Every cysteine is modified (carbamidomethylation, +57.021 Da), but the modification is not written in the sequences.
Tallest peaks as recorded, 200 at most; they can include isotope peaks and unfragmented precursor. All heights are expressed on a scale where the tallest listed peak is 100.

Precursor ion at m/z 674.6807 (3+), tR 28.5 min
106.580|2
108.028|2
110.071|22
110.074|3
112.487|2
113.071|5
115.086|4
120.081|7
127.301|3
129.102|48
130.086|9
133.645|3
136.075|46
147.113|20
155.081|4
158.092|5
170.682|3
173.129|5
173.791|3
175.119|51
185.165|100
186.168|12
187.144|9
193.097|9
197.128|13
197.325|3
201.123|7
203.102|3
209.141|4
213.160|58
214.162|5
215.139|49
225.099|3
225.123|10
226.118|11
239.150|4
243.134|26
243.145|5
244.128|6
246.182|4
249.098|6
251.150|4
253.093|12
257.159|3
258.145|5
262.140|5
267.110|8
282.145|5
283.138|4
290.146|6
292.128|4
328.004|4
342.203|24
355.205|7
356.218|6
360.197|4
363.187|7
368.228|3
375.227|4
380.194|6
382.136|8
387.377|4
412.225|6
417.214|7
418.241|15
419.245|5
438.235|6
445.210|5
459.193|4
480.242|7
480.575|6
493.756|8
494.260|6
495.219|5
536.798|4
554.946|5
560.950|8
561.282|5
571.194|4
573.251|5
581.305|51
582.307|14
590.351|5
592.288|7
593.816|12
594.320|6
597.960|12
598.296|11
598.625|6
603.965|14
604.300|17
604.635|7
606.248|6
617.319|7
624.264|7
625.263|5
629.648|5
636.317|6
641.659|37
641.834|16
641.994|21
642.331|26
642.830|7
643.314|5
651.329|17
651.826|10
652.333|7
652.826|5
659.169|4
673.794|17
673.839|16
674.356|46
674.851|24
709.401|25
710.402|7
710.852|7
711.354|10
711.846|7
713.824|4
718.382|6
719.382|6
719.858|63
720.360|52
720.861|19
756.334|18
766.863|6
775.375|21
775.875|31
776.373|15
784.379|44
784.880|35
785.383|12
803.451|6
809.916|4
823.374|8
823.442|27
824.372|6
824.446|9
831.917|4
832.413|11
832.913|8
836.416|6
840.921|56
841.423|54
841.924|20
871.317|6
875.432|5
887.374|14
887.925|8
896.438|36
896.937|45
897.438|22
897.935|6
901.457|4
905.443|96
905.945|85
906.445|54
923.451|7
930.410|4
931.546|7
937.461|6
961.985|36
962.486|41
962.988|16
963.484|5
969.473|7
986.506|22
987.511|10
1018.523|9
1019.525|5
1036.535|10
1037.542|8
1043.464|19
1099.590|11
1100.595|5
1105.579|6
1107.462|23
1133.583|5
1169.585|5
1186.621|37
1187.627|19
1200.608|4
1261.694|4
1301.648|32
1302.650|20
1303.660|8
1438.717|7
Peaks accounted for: {"175.12": "y1 +R", "290.15": "y2 +D", "418.24": "y3 +K", "581.31": "y4 +Y", "709.40": "y5 +K", "355.21": "y5^2+", "823.44": "y6 +N", "412.23": "y6^2+", "986.51": "y7 +Y", "493.76": "y7^2+", "1099.59": "y8 +L", "1186.62": "y9 +S", "593.82": "y9^2+", "1301.65": "y10 +D", "651.33": "y10^2+", "1438.72": "y11 +H", "719.86": "y11^2+", "784.38": "y12^2+ +E", "840.92": "y13^2+ +L", "560.95": "y13^3+", "905.44": "y14^2+ +E", "603.97": "y14^3+", "961.99": "y15^2+ +L", "641.66": "y15^3+", "213.16": "b2 +VL", "342.20": "b3 +E", "836.42": "b7", "923.45": "b8 +S", "1036.54": "b9 +L", "158.09": "y1-17", "969.47": "y7-17", "1169.59": "y9-17", "710.85": "y11-18^2+", "775.38": "y12-18^2+", "831.92": "y13-18^2+", "832.41": "y13-17^2+", "896.44": "y14-18^2+", "896.94": "y14-17^2+", "1018.52": "b9-18", "185.17": "a2", "173.13": "internal SL-28", "201.12": "internal SL", "225.10": "internal HD-28", "243.15": "internal NK", "244.13": "internal KD", "249.10": "internal EH-18", "253.09": "internal HD", "267.11": "internal EH", "356.22": "internal LEL", "380.19": "internal LEH", "382.14": "internal EHD", "495.22": "internal LEHD", "110.07": "Imm-H", "136.08": "Imm-Y", "186.17": "a2 isotope", "214.16": "b2 isotope", "419.25": "y3 isotope", "494.26": "y7^2+ isotope", "561.28": "y13^3+ isotope", "582.31": "y4 isotope", "594.32": "y9^2+ isotope", "604.30": "y14^3+ isotope", "604.64": "y14^3+ 2nd isotope", "641.99": "y15^3+ isotope", "642.33": "y15^3+ 2nd isotope", "651.83": "y10^2+ isotope", "652.33": "y10^2+ 2nd isotope", "710.40": "y5 isotope", "711.35": "y11-18^2+ isotope", "720.36": "y11^2+ isotope", "720.86": "y11^2+ 2nd isotope", "775.88": "y12-18^2+ isotope", "776.37": "y12-18^2+ 2nd isotope", "784.88": "y12^2+ isotope", "785.38": "y12^2+ 2nd isotope", "824.45": "y6 isotope", "832.91": "y13-17^2+ isotope", "841.42": "y13^2+ isotope", "841.92": "y13^2+ 2nd isotope", "897.44": "y14-17^2+ isotope", "897.94": "y14-17^2+ 2nd isotope", "905.95": "y14^2+ isotope", "906.45": "y14^2+ 2nd isotope", "962.49": "y15^2+ isotope", "962.99": "y15^2+ 2nd isotope", "963.48": "y15^2+ 3rd isotope", "987.51": "y7 isotope", "1019.53": "b9-18 isotope", "1037.54": "b9 isotope", "1100.60": "y8 isotope", "1187.63": "y9 isotope", "1302.65": "y10 isotope", "1303.66": "y10 2nd isotope"}
Call: VLELEHDSLYNKYKDR
Reliability: 0.99
Formula: C90H140N24O29
Theoretical neutral mass: 2021.0218 Da
Bond coverage: 15 of 15
Source protein: Transcription termination/antitermination protein NusA (nusA, A0A0H5AZ70)
Species: Prevotella intermedia
Order not shown by the fragments: none
Looks chimeric with: EIGYMNGM(ox)YQK, 2+, precursor 675.30. Ions: y1 147.11, b2 243.13, y3 438.24, y6 756.33, y7 887.37, y9 1107.46

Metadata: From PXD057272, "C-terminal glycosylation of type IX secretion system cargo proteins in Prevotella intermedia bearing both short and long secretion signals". Sample species: Prevotella intermedia ATCC 25611 = DSM 20706. The sample: strain: ATCC 25611; medium: brain-heart infusion and tryptic soy broth with hemin, vitamin K and cysteine; time: 24 h growth. The sample was digested using trypsin. Instrument | Orbitrap Fusion Lumos.